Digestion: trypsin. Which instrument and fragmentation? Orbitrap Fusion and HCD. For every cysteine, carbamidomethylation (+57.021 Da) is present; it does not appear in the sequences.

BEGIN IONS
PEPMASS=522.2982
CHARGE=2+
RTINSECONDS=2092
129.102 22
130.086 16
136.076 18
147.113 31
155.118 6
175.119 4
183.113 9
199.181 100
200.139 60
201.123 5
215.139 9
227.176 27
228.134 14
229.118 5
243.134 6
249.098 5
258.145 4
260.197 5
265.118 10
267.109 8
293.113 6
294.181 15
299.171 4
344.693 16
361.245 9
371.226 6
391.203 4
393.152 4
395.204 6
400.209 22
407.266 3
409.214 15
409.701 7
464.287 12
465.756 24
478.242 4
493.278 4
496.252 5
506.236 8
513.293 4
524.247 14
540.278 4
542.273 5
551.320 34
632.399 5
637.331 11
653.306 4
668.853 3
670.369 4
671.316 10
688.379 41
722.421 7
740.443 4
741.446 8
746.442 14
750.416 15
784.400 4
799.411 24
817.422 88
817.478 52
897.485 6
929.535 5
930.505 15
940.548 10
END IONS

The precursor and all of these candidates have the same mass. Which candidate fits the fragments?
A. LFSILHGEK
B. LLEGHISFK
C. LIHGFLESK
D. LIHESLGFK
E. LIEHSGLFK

E, namely LIEHSGLFK. Matched b and y ion counts: 4 for A, 11 for B, 7 for C, 12 for D and 16 for E.

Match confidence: high, 99%
Peak labels:
| m/z | ion |
|---|---|
| 199.181 | a2+ |
| 817.422 | y7+ |
| 688.379 | y6+ |
| 551.320 | y5+ |
| 147.113 | y1+ |
| 227.176 | b2+ |
| 465.756 | y8++ |
| 799.411 | y7-H2O+ |
| 129.102 | y1-H2O+ |
| 400.209 | y7-H2O++ |
| 130.086 | y1-NH3+ |
| 344.693 | y6++ |
| 930.505 | y8+ |
| 409.214 | y7++ |
| 750.416 | b7+ |
| 294.181 | y2+ |
| 464.287 | y4+ |
| 637.331 | b6+ |
| 215.139 | internal IE-CO |
| 267.109 | internal EH |
| 722.421 | a7+ |
| 897.485 | b8+ |
| 395.204 | internal HSGL |
| 243.134 | internal IE |
| 249.098 | internal EH-H2O |
| 670.369 | y6-H2O+ |
| 493.278 | b4+ |
| 258.145 | internal SGL |
| 513.293 | parent-H2O++ |
| 407.266 | y3+ |